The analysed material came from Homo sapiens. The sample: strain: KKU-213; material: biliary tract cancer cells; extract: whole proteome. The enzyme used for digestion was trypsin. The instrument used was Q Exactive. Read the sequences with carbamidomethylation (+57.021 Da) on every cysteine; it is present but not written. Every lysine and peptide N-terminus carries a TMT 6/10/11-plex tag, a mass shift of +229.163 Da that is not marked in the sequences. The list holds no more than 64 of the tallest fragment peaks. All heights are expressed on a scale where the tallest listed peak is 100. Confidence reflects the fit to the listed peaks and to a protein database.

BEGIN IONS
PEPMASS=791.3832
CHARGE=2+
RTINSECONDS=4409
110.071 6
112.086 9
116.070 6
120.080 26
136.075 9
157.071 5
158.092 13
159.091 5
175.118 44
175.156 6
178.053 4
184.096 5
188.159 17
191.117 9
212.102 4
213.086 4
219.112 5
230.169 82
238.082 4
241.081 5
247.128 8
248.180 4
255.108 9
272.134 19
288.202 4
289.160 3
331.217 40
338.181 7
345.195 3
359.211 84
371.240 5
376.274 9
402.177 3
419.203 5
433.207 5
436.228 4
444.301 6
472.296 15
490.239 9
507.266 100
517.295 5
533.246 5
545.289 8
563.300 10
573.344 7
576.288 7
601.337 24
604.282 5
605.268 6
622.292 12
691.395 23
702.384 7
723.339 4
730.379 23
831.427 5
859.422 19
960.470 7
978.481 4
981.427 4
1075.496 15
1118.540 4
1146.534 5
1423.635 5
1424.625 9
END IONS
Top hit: ELEEETN[Deamidated]AFNR, confident
Calculated monoisotopic mass: 1580.7521 Da
Mass error: -0.2 ppm
Share of listed intensity explained: 74%
Cleavages seen: 10 of 10
From protein: Septin-8 (SEPTIN8, Q92599)
Organism: Homo sapiens
Precursor neutral mass: 1580.752 Da
Order not fixed by the main ion series: none
Peak assignments: imm R-NH3 = 112.086, imm F = 120.080, y1-NH3 = 158.092, y1 = 175.118, internal-AF-CO = 191.117, internal-AF = 219.112, whole tag = 230.169, y2-NH3 = 272.134, y2 = 289.160, a1 = 331.217, b1 = 359.211, y3-NH3 = 419.203, y3 = 436.228, a2 = 444.301, b2 = 472.296, y4-NH3 = 490.239, y4 = 507.266, a3 = 573.344, b3 = 601.337, y5-NH3 = 605.268, y5 = 622.292, a4 = 702.384, y6 = 723.339, b4 = 730.379, a5 = 831.427, b5 = 859.422, b6 = 960.470, y8 = 981.427, b7 = 1075.496, a8 = 1118.540, b8 = 1146.534